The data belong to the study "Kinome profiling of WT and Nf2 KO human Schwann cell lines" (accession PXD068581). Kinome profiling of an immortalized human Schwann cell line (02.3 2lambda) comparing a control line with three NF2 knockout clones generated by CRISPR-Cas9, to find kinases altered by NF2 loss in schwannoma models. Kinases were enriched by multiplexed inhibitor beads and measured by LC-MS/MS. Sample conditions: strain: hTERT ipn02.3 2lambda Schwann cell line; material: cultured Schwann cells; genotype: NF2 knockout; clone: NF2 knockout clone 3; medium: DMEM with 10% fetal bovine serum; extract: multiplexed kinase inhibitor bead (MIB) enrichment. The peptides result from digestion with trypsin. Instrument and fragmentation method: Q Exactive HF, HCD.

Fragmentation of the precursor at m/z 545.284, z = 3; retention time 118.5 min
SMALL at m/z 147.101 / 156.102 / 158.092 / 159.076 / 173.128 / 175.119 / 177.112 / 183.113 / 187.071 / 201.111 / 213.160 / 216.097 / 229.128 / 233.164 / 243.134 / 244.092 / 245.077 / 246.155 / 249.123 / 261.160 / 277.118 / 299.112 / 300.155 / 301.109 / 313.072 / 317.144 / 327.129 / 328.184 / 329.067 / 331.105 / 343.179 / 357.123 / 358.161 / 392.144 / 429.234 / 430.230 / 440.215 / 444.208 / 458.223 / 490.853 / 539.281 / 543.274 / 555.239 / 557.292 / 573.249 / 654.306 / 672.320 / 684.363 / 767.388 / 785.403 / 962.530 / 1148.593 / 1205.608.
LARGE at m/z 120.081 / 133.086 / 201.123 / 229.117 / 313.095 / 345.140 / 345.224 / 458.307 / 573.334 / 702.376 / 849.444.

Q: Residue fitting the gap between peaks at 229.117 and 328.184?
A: Subtraction gives 99.067, which matches the residue mass of valine (V) (99.068).

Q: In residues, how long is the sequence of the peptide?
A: 15 residues in total.

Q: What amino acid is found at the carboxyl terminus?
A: Arginine, symbol R.

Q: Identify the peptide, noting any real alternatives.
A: DLVTGGELFEDIVAR (prob. 0.99)

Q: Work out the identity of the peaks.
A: 175.119 (y(1)), 246.155 (y(2)), 345.224 (y(3)), 458.307 (y(4)), 573.334 (y(5)), 702.376 (y(6)), 849.444 (y(7)), 962.530 (y(8)), 1148.593 (y(10)), 1205.608 (y(11)), 229.117 (b(2)), 328.184 (b(3)), 429.234 (b(4)), 543.274 (b(6)), 672.320 (b(7)), 785.403 (b(8)), 158.092 (y(1)-NH3), 229.128 (y(2)-NH3), 684.363 (y(6)-H2O), 343.179 (y(6)-NH3²⁺), 654.306 (b(7)-H2O), 767.388 (b(8)-H2O), 201.123 (a(2)), 539.281 (p-H2O³⁺), 159.076 (int(TG)), 187.071 (int(GE)), 213.160 (int(LV)), 216.097 (int(TGG)), 233.164 (int(LF-CO)), 243.134 (int(EL)), 244.092 (int(GGE)), 245.077 (int(ED)), 249.123 (int(FE-CO)), 261.160 (int(LF)), 277.118 (int(FE)), 300.155 (int(GEL)), 345.140 (int(TGGE)), 358.161 (int(EDI)), 392.144 (int(FED)), 120.081 (immonium F)

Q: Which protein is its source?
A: Calcium/calmodulin-dependent protein kinase type II subunit beta (CAMK2B, Q13554), residues 91 to 105; number of other genes with the same peptide: 3.

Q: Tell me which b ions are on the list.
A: b2, b3, b4, b6, b7 and b8.

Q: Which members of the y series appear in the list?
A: y1, y2, y3, y4, y5, y6, y7, y8, y10 and y11.

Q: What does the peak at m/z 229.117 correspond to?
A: Peak m/z 229.117 -> b(2): the first 2 residues (DL), charge 1+.